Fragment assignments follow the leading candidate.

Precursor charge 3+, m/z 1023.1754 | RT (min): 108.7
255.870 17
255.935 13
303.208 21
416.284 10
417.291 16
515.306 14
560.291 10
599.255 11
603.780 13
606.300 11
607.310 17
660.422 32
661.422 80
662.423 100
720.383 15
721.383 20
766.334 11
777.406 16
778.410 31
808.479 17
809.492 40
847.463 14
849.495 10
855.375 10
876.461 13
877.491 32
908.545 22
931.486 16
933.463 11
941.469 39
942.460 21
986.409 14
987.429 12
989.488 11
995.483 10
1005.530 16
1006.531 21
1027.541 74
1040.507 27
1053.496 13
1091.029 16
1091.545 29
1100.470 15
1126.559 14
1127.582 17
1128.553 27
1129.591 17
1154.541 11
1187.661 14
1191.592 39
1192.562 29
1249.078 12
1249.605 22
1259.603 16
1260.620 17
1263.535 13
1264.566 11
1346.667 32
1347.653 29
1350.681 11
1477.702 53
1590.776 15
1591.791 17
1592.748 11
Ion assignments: 560.291 [y4]; 941.469 [y16(2+)]; 1027.541 [y8]; 1040.507 [y18(2+)]; 1091.029 [y19(2+)]; 1126.559 [y20(2+)]; 1249.078 [y22(2+)]; 1259.603 [y10]; 1346.667 [y11]; 1477.702 [b15]; 1590.776 [b16]; 1591.791 [b16 M+1]
Putative IDs: {"IGTPAMNMATPTPGHIMSMTPEQLQAWR": 0.90}
Elemental formula: C132H211N37O39S4; Explained intensity: 23%; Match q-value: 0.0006

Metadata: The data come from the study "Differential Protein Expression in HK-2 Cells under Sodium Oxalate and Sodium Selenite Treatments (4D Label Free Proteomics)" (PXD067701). Taxon: Homo sapiens. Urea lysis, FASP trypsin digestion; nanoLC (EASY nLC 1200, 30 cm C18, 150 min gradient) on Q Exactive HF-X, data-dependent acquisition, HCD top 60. Recorded for this sample: strain: HK-2; material: cells. The peptides result from digestion with trypsin. Spectra were acquired by HCD fragmentation.